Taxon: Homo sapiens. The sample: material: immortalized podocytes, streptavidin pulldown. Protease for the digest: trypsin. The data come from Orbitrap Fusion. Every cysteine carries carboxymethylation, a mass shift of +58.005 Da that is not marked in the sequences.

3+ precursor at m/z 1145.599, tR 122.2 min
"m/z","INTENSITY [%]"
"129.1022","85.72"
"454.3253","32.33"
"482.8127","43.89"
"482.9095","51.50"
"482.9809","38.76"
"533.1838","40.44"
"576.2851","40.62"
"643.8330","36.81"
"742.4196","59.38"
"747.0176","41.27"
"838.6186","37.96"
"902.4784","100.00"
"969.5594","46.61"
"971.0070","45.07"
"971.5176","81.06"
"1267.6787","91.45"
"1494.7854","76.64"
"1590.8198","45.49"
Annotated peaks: {"742.4196": "y8", "969.5594": "y10 +NI", "1494.7854": "y15", "576.2851": "b5", "902.4784": "b8 +LNV", "971.0070": "b19^2", "129.1022": "y1-H2O"}
Peptide: KQGFDLNVPGGEIDASLKAPDVDVNIAGPDAALK
P(correct): 60%
Could also be: other (confidence 40%)
Observed mass: 3433.775 Da